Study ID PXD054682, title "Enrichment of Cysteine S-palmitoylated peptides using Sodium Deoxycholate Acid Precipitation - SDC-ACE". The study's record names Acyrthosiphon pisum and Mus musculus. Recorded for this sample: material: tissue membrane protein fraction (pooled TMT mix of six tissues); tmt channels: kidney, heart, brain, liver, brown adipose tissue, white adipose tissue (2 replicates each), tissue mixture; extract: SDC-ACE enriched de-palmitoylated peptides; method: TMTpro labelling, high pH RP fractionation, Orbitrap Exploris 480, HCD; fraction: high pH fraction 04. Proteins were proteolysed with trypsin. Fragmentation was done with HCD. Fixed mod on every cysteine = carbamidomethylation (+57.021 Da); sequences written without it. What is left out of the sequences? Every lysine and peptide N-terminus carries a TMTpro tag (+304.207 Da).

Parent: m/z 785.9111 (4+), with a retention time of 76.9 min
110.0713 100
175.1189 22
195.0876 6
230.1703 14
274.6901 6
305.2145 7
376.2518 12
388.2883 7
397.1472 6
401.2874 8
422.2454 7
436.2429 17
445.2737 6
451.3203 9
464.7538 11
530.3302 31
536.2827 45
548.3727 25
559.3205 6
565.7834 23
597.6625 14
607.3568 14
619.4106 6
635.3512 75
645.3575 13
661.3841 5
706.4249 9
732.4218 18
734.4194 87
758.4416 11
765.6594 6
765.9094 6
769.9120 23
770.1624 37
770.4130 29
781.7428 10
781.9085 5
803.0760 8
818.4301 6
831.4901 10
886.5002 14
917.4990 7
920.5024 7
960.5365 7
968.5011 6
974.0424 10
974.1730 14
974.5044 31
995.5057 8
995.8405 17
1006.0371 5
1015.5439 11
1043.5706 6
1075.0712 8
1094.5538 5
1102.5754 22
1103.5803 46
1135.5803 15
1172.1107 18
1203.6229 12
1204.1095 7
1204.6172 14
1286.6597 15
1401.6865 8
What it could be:
1) ACVVHGSDLKDM(+15.99)TSEQLDEILR (99%)
Theoretical neutral mass: 3139.6139 Da; Backbone bonds with an ion: 17 of 21; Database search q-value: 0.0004; Organism: Mus musculus; Order taken from the database: S7-D8, L9-K10, S14-E15
Assigned peaks:
110.0713 100 imm(H)
175.1189 22 y(1)
195.0876 6 HG internal
230.1703 14 n/a
274.6901 6 n/a
305.2145 7 tag ion
376.2518 12 b(1)
388.2883 7 n/a
397.1472 6 HGSD internal
401.2874 8 y(3)
422.2454 7 n/a
436.2429 17 b(5)^2
445.2737 6 n/a
451.3203 9 n/a
464.7538 11 b(6)^2
530.3302 31 y(4)
536.2827 45 b(2)
548.3727 25 n/a
559.3205 6 b(10)^3
565.7834 23 b(8)^2
597.6625 14 b(11)^3
607.3568 14 a(3)
619.4106 6 n/a
635.3512 75 b(3)
645.3575 13 y(5)
661.3841 5 n/a
706.4249 9 a(4)
732.4218 18 n/a
734.4194 87 b(4)
758.4416 11 y(6)
765.6594 6 n/a
765.9094 6 n/a
769.9120 23 prec-CH4SO^4
770.1624 37 prec-CH4SO^4 13C
770.4130 29 prec-CH4SO^4 13C2
781.7428 10 n/a
781.9085 5 n/a
803.0760 8 y(18)^3
818.4301 6 n/a
831.4901 10 n/a
886.5002 14 y(7)
917.4990 7 n/a
920.5024 7 n/a
960.5365 7 n/a
968.5011 6 n/a
974.0424 10 y(14)-CH4SO^2
974.1730 14 n/a
974.5044 31 n/a
995.5057 8 n/a
995.8405 17 n/a
1006.0371 5 y(14)^2
1015.5439 11 n/a
1043.5706 6 n/a
1075.0712 8 n/a
1094.5538 5 n/a
1102.5754 22 y(9)
1103.5803 46 y(17)-CH4SO^2
1135.5803 15 y(17)^2
1172.1107 18 y(18)-CH4SO^2
1203.6229 12 y(10)
1204.1095 7 y(18)^2
1204.6172 14 y(18)^2 13C
1286.6597 15 y(11)-CH4SO
1401.6865 8 y(12)-CH4SO